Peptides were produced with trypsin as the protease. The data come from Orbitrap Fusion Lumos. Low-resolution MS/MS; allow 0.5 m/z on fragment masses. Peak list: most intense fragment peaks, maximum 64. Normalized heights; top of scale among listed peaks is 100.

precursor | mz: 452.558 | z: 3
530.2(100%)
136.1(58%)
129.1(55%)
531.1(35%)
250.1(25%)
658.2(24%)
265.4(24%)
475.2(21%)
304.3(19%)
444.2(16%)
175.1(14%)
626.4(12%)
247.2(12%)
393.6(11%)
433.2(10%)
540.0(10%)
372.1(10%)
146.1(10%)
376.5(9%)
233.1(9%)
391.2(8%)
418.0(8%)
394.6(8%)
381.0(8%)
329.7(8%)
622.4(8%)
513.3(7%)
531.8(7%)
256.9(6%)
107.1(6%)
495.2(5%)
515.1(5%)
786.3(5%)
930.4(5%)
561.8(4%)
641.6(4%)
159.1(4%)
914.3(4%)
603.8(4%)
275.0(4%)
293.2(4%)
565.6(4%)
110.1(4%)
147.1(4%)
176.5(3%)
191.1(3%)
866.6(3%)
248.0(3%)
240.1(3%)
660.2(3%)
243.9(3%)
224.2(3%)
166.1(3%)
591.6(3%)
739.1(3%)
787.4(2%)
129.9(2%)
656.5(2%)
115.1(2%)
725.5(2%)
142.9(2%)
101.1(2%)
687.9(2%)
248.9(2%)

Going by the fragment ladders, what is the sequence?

Precursor m/z 452.558 at 3+ works out to 1354.652 Da neutral mass.

Beginning at water plus a proton (19.018), read the y ions from the C-terminus:
y1 175.1: +156.1 = R
y2 304.3: +129.2 = E
y3 433.2: +128.9 = E
y4 530.2: +97.0 = P
y5 658.2: +128.0 = K/Q
y6 786.3: +128.1 = K/Q
MH+ exceeds the last y ion by 569.4, corresponding to a gap (residues unknown)

Combined: {569.4}(K/Q)(K/Q)PEER. These steps give only the mass of each gap.

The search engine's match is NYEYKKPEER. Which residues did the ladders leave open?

NYEY accounts for the 569.4 gap (calc. 569.212).
Calculated mass 1354.652 Da; observed 1354.652 Da.

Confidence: near certain
Peaks accounted for:
mz,ion
136.1,imm. Y
175.1,y1+
250.1,a2+
304.3,y2+
329.7,y5++
393.6,y6++
433.2,y3+
475.2,y7++
530.2,y4+
531.1,y4+ iso1
540.0,y8++
658.2,y5+
786.3,y6+
787.4,y6+ iso1